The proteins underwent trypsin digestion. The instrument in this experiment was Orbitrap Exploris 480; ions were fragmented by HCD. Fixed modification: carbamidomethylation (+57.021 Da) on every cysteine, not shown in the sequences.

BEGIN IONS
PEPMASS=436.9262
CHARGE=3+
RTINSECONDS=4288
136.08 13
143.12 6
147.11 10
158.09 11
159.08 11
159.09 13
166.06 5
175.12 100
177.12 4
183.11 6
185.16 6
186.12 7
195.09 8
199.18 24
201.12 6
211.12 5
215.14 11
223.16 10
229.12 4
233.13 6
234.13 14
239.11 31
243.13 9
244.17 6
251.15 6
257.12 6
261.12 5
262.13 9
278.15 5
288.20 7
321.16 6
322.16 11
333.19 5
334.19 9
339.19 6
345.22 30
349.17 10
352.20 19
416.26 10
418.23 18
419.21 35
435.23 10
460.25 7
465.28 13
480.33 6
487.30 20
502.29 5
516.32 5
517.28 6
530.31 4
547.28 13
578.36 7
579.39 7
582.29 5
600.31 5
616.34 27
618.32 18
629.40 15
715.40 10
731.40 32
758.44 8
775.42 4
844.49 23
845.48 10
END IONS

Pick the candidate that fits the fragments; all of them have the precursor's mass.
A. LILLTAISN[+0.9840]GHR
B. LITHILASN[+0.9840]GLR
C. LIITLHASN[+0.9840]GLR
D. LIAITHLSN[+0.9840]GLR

LITHILASN[+0.9840]GLR (B). Matched b and y ions: 1 for A, 10 for B, 6 for C and 5 for D.

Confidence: confident
Ions assigned:
ion	m/z
y1-NH3	158.09
y1	175.12
a2	199.18
y2	288.20
ITH-H2O internal	334.19
y3	345.22
ITH internal	352.20
b8-H2O 2+	416.26
y4	460.25
b4	465.28
y5	547.28
b5	578.36
y6-H2O	600.31
y6	618.32
y7	731.40
y8	844.49